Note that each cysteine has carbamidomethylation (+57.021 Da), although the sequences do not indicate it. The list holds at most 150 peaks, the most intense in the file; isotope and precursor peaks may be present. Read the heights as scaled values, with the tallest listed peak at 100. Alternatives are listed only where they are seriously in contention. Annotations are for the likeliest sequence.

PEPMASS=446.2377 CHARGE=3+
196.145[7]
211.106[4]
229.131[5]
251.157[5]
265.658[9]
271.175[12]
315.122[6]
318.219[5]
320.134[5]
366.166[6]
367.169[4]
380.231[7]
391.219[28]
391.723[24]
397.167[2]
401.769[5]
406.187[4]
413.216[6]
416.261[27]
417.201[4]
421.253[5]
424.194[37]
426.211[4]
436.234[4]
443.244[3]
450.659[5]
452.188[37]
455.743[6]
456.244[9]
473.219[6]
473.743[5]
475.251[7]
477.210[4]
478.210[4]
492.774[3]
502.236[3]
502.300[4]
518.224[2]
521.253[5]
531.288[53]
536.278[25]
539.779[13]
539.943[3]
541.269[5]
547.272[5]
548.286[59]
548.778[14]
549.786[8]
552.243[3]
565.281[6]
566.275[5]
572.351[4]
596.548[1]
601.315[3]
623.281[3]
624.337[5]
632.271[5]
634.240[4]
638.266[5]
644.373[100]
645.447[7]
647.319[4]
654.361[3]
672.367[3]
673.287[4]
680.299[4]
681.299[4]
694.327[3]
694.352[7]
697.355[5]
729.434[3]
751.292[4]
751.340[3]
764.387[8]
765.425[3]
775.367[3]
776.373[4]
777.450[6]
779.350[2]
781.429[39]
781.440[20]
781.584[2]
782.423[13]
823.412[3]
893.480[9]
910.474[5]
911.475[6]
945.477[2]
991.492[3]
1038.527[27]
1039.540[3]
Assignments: y4 at 416.261, y5 at 531.288, y6 at 644.373, y7 at 781.429, y7^2+ at 391.219, y8 at 910.474, y8^2+ at 455.743, y10 at 1038.527, y11^2+ at 548.286, y2-17 at 229.131, y7^2+ isotope at 391.723
Peptide: GALGGAEHIDAVAR
Match probability: 0.99
Modified residues: none | Calculated monoisotopic mass: 1335.6895 Da | Backbone bonds with an ion: 7 of 13 | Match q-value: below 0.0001

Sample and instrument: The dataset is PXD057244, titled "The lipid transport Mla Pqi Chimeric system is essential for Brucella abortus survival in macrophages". Species: Brucella abortus. Sample details: material: cell lysate; extract: Strep-tag affinity pull-down of MpcA (MagStrep XT beads). Proteolysis: trypsin. The experiment used timsTOF Pro as its mass spectrometer.